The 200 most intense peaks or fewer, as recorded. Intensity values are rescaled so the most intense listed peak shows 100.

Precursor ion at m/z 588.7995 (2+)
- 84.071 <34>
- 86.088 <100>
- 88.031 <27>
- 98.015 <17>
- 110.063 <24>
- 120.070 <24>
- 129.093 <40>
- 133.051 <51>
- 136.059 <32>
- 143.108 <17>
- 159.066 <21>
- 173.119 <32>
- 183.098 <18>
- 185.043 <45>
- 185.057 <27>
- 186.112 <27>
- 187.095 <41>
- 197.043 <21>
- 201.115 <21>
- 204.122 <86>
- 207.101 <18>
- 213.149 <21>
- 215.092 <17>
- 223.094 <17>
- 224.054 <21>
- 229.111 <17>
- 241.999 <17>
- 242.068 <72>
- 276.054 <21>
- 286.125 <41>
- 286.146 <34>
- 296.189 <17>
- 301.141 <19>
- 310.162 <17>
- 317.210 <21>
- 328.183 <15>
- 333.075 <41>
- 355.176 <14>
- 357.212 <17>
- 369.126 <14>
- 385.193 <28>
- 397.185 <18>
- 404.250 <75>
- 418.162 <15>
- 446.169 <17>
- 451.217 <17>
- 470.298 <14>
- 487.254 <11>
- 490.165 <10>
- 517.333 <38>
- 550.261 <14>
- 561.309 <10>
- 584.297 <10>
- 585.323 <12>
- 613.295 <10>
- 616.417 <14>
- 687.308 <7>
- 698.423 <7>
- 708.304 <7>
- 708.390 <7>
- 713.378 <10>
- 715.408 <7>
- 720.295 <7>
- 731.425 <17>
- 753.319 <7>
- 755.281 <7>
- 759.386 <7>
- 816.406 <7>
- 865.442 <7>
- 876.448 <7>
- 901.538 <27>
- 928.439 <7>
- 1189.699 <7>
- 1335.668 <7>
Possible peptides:
#1 DC(cam)GLDVISIGK [0.90]
Modifications: carbamidomethylation on C2
Molecular formula: C49H85N13O18S
Precursor mass error: -1.0 ppm
Share of listed intensity explained: 12%
Bond coverage: 4 of 10
Order not fixed by the main ion series: D1-C2, G3-L4, D5-V6, S8-K11
Assignments:
  357.212 y7-H2O++
  404.250 y4
  446.169 b4
  517.333 y5
  731.425 y7
  901.538 y9

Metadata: The material is from Bacillus subtilis. Sample conditions: extract: phosphopeptide enrichment. Digested with trypsin. The mass spectrometer used for acquisition was TripleTOF 5600.